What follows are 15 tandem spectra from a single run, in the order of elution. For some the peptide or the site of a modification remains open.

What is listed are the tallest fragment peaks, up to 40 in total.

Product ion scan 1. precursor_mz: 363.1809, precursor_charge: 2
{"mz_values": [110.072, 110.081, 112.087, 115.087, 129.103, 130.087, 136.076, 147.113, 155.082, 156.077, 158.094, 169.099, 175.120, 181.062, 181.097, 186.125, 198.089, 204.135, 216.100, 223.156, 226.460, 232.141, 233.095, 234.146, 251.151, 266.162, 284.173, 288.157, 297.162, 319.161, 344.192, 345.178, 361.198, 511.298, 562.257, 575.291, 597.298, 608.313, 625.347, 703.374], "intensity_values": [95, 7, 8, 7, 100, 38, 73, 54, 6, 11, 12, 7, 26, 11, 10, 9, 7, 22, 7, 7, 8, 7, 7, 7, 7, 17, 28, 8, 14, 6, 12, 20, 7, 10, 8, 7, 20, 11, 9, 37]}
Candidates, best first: unassigned

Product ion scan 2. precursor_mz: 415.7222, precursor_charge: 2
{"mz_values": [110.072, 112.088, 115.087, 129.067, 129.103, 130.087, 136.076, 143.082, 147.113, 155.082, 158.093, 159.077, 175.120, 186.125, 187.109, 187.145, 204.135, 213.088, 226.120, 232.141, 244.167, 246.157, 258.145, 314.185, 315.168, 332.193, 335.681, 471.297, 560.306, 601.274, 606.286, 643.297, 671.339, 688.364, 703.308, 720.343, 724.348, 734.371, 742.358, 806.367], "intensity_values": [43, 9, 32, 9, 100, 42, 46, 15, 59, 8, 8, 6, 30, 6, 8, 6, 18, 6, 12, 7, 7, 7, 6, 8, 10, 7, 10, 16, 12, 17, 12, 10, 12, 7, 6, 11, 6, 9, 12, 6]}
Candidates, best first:
  AAQEVQGK: 0.90
Modifications: none
Formula: C34H59N11O13
Theoretical neutral mass: 829.4294 Da
Error: +0.6 ppm
Explained intensity: 52%
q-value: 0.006
Order not shown by the fragments: E4-V5
Assignments: 147.113 y1, 204.135 y2, 332.193 y3, 560.306 y5, 688.364 y6, 143.082 b2, 129.103 y1-H2O, 130.087 y1-NH3, 186.125 y2-H2O, 187.109 y2-NH3, 314.185 y3-H2O, 315.168 y3-NH3, 671.339 y6-NH3, 335.681 y6-H2O^2, 115.087 a2

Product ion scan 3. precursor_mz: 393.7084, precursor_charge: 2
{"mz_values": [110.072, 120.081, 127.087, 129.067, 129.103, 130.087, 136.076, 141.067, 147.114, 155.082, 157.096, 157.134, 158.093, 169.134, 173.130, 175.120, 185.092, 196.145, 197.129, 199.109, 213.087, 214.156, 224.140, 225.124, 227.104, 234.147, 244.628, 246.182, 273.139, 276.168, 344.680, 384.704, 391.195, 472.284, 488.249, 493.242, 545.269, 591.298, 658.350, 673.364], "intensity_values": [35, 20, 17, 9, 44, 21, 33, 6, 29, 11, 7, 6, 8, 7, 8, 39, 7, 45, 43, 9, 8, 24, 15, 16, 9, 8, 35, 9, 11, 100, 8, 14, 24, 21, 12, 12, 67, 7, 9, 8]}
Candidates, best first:
  QLGPDTR: 0.95
Modifications: none
Formula: C32H55N11O12
Theoretical neutral mass: 785.4032 Da
Error: -1.2 ppm
Explained intensity: 52%
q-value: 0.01
Order not shown by the fragments: none
Assignments: 175.120 y1, 276.168 y2, 391.195 y3, 488.249 y4, 244.628 y4^2, 545.269 y5, 273.139 y5^2, 658.350 y6, 158.093 y1-NH3, 224.140 b2-H2O, 225.124 b2-NH3, 493.242 b5-H2O, 214.156 a2, 384.704 parent-H2O^2, 127.087 GP-CO internal, 155.082 GP internal, 185.092 PD-CO internal, 213.087 PD internal

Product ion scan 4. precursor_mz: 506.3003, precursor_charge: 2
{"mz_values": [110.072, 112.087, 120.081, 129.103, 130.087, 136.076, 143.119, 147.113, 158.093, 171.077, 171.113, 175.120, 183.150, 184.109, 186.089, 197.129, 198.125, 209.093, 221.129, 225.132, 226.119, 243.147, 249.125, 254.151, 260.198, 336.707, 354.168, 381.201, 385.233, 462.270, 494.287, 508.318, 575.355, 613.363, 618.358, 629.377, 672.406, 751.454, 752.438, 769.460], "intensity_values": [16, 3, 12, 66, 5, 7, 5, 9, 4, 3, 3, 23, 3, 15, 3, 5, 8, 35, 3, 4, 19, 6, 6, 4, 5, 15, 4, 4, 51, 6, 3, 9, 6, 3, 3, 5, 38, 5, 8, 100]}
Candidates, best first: no confident match

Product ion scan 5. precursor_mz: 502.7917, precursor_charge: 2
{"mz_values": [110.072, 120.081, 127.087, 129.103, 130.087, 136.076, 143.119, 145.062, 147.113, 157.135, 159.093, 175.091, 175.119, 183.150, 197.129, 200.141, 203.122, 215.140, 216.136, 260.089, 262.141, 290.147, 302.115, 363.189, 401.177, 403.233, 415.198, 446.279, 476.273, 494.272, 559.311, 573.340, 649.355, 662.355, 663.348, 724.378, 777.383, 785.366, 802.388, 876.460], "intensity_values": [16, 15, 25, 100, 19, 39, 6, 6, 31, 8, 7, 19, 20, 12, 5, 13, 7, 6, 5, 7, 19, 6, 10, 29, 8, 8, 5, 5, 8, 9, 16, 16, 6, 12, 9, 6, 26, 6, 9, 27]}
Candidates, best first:
  KGFLPVTDK: 0.85
  none of these: 0.15
Modifications: none
Formula: C47H77N11O13
Theoretical neutral mass: 1003.5702 Da
Error: -1.4 ppm
Explained intensity: 39%
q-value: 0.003
Order not shown by the fragments: K1-L4, P5-V6
Assignments: 147.113 y1, 262.141 y2, 363.189 y3, 559.311 y5, 446.279 b4, 129.103 y1-H2O, 130.087 y1-NH3, 120.081 immonium F

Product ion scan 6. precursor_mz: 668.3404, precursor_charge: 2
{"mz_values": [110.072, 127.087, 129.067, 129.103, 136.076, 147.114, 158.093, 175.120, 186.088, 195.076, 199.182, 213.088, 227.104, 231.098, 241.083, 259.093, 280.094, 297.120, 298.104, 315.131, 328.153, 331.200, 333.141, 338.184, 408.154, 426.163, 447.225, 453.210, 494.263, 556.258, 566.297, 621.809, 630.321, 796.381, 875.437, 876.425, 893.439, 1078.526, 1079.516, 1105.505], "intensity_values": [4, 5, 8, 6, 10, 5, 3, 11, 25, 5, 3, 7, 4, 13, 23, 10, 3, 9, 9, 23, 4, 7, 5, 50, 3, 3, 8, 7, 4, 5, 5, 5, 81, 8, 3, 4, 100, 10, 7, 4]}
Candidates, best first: no reliable match

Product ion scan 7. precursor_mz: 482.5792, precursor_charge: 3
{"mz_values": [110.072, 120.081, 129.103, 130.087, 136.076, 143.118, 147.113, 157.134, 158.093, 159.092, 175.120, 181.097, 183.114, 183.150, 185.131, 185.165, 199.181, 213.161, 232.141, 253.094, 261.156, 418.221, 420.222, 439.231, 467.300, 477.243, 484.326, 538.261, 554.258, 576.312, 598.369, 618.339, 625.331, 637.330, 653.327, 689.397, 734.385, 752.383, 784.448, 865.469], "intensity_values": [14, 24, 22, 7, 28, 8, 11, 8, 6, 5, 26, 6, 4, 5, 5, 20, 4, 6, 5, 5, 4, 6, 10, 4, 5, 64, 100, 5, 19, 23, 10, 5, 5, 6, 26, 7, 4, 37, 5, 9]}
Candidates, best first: no peptide assigned

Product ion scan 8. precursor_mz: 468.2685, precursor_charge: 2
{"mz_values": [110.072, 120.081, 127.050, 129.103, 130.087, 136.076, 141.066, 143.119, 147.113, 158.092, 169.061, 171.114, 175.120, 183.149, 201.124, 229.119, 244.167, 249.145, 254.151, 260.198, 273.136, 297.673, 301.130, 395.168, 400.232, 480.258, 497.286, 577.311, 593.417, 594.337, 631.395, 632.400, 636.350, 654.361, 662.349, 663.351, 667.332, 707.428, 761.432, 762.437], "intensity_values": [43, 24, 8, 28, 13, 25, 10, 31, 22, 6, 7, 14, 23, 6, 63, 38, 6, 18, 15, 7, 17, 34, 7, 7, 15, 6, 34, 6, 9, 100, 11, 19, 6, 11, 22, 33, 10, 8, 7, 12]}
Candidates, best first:
  DIIPPPQR: 0.90
Modifications: none
Formula: C42H70N12O12
Theoretical neutral mass: 934.5236 Da
Error: -1.2 ppm
Explained intensity: 45%
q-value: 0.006
Order not shown by the fragments: D1-I2, P6-Q7
Assignments: 175.120 y1, 400.232 y3, 497.286 y4, 249.145 y4^2, 594.337 y5, 297.673 y5^2, 707.428 y6, 229.119 b2, 158.092 y1-NH3, 480.258 y4-NH3, 577.311 y5-NH3, 201.124 a2

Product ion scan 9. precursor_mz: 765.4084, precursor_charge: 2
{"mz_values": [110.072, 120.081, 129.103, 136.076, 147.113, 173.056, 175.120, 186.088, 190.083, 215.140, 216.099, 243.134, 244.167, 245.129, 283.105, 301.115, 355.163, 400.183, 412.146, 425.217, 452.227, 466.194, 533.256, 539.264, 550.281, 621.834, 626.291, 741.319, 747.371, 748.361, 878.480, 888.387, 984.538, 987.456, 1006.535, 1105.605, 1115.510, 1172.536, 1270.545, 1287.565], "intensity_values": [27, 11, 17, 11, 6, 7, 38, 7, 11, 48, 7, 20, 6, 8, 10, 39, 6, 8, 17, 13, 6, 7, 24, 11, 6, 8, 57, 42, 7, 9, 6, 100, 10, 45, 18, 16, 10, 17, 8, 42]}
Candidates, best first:
  SSIHVQLEQYGLR: 0.90
Modifications: none
Formula: C67H108N20O21
Theoretical neutral mass: 1528.7998 Da
Error: +1.6 ppm
Explained intensity: 19%
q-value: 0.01
Order not shown by the fragments: S1-I3, L7-L12
Assignments: 175.120 y1, 878.480 y7, 1006.535 y8, 1105.605 y9, 621.834 y10^2, 425.217 b4, 748.361 y6-NH3, 110.072 immonium H, 136.076 immonium Y

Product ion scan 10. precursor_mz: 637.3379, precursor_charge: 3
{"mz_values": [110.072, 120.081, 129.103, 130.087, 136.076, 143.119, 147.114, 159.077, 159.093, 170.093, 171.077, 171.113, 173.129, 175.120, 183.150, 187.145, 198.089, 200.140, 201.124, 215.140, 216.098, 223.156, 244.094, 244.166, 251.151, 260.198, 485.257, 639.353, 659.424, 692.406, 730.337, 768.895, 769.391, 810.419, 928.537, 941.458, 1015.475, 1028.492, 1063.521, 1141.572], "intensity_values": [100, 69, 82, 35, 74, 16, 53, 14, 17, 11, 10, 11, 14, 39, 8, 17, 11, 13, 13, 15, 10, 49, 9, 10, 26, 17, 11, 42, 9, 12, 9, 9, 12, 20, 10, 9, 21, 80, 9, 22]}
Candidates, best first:
  SRDEELIGDVHALSAGLK: 0.60
  none of these: 0.40
Assignments: 147.114 y1, 260.198 y2, 730.337 b6, 1015.475 b9, 129.103 y1-H2O, 130.087 y1-NH3, 198.089 SAG-H2O internal, 216.098 SAG internal, 110.072 immonium H

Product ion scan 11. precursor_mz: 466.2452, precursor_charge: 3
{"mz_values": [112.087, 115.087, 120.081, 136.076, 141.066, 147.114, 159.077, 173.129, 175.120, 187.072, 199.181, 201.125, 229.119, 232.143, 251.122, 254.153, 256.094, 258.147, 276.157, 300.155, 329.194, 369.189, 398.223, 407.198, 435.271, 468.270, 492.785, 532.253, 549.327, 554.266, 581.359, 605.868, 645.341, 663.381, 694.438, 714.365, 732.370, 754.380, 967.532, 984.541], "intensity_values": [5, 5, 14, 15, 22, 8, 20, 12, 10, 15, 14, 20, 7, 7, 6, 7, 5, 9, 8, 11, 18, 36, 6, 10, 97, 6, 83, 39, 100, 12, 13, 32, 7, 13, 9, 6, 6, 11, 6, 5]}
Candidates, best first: none found

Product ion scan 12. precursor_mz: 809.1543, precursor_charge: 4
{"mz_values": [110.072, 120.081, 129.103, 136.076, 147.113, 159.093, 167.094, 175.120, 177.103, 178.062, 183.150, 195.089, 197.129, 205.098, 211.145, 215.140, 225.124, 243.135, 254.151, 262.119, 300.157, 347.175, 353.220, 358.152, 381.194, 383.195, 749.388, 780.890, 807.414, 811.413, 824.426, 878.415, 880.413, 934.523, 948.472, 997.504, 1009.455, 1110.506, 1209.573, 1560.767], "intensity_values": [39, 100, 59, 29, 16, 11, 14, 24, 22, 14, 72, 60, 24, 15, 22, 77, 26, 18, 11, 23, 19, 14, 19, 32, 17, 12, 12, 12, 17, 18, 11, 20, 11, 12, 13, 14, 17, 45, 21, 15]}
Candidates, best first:
  EIFDEDDLDKLEDRPPVITIMGHVDHGK: 0.60
  none of these: 0.40
Assignments: 147.113 y1, 880.413 y8, 243.135 b2, 129.103 y1-H2O, 225.124 b2-H2O, 215.140 a2, 110.072 immonium H, 120.081 immonium F
Probably co-isolated: GFGFVTMSTVEEADK (2+), giving 205.098 b2, 262.119 b3, 878.415 y8, 1009.455 y9, 1209.573 y11

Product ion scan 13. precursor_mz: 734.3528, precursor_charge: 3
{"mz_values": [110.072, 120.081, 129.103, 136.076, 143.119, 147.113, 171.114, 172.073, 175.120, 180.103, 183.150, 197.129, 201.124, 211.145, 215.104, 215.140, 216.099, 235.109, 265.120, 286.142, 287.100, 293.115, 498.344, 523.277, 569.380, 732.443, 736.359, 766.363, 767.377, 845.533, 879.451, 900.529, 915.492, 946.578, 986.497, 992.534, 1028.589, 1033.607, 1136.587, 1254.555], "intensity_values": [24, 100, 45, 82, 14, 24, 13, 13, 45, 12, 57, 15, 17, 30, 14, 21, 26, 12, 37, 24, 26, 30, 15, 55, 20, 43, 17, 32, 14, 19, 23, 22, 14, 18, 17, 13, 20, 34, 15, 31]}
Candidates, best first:
  YEMAMQDVQILLGADPNHR: 0.90
Modifications: none
Formula: C94H149N27O30S2
Theoretical neutral mass: 2200.0405 Da
Error: -1.8 ppm
Explained intensity: 31%
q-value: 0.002
Order not shown by the fragments: Y1-E2, M3-I10, G13-D15, P16-H18
Assignments: 175.120 y1, 523.277 y4, 766.363 y7, 879.451 y8, 992.534 y9, 293.115 b2, 265.120 a2, 110.072 immonium H, 136.076 immonium Y

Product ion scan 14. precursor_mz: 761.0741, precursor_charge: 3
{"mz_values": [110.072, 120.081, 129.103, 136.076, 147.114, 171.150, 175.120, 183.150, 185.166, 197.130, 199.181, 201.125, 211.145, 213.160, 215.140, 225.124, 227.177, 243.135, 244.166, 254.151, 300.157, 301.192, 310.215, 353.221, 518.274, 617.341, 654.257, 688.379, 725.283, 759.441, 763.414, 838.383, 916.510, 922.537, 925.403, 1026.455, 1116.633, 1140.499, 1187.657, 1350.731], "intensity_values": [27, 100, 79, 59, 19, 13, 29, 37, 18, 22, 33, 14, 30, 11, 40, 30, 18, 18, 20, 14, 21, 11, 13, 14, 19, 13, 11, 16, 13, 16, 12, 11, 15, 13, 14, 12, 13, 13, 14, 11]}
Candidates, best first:
  ILEDAIFEYATVEEILEKR: 0.80
  none of these: 0.20
Assignments: 175.120 y1, 916.510 y7, 1116.633 y9, 1187.657 y10, 1350.731 y11, 227.177 b2, 199.181 a2, 300.157 DAI internal, 120.081 immonium F, 136.076 immonium Y

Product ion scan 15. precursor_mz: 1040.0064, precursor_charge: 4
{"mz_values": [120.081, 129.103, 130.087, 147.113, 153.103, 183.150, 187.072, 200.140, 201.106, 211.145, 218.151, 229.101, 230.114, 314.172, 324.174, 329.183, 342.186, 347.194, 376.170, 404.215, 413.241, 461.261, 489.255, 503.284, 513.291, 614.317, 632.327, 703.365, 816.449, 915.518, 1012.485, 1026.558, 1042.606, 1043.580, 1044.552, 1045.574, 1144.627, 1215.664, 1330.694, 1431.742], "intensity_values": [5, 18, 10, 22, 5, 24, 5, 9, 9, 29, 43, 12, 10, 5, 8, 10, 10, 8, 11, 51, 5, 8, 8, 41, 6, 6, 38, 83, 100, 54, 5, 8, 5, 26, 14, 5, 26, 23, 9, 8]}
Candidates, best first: no reliable match

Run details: Proteins were subjected to digestion with trypsin. Fragmentation was done with HCD.